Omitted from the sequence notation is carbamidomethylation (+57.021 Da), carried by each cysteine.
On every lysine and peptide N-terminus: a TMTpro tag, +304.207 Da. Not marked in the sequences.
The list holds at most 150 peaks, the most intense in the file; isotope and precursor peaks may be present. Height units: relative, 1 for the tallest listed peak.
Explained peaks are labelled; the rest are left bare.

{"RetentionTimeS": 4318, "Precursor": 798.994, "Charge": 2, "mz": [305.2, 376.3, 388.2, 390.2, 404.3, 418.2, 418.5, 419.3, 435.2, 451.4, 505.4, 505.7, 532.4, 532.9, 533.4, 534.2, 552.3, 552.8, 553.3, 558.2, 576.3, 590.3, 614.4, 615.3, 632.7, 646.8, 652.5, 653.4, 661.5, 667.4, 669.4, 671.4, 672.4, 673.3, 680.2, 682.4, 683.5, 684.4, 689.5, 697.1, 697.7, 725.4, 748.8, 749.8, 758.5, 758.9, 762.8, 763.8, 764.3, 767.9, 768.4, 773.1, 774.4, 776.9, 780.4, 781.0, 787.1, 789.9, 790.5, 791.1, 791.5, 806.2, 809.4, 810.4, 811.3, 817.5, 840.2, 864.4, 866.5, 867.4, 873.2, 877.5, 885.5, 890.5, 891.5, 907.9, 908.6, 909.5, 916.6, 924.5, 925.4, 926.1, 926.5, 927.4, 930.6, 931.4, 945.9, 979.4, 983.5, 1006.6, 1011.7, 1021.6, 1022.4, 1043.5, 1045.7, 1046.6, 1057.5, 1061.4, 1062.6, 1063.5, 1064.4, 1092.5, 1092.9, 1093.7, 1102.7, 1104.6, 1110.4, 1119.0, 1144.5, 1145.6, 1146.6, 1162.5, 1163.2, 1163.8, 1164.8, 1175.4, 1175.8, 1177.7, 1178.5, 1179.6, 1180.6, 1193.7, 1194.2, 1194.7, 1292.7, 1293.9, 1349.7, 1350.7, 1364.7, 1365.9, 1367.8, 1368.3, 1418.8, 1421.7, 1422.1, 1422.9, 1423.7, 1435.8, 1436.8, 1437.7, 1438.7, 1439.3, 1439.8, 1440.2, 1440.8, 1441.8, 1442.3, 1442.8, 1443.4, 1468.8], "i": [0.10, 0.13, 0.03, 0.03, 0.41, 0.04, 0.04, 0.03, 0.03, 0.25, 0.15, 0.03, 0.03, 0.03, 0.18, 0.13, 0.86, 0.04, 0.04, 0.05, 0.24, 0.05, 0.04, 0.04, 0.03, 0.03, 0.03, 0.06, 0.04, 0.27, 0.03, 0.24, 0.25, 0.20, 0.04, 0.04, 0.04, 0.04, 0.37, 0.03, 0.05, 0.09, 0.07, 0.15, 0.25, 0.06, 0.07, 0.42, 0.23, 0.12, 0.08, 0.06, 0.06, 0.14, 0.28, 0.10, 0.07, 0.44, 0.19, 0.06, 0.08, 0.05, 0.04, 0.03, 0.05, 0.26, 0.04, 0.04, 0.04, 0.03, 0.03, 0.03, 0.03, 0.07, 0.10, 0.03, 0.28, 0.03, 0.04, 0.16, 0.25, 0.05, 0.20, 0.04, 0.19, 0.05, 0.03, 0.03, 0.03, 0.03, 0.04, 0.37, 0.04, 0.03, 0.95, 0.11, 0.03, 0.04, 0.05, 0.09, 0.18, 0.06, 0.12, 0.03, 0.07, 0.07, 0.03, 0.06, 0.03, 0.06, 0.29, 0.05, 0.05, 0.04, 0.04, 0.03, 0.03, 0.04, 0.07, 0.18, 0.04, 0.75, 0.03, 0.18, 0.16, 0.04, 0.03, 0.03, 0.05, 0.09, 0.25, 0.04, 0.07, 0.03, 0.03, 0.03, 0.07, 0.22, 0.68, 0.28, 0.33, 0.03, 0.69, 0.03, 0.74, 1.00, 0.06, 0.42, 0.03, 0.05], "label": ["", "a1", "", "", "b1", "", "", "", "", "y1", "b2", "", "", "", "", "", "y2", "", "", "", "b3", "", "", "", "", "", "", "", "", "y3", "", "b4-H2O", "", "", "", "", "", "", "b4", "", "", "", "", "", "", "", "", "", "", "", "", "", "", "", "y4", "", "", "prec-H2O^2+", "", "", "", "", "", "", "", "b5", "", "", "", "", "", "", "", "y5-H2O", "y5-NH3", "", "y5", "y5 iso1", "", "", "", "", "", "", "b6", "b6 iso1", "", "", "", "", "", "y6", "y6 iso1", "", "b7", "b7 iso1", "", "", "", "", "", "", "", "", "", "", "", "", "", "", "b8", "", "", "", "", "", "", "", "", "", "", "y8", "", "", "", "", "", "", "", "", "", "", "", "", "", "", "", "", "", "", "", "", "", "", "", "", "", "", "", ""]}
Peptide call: VTALQLDTK [0.99]
Mods: only the fixed ones | Calculated monoisotopic mass: 1595.9744 Da | Share of listed intensity explained: 36% | Backbone bonds with an ion: 8 of 8 | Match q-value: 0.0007 | Neutral mass: 1595.973 Da | Order taken from the database: none

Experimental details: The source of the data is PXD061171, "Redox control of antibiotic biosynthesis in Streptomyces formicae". Sample: Streptomyces formicae. Experimental condition: material: whole-cell biomass; medium: SFM agar; time: 5 days growth. Proteins were digested with trypsin. Mass spectrometer Orbitrap Eclipse, fragmentation CID. Fragments were measured at unit resolution, so match them within 0.5 m/z.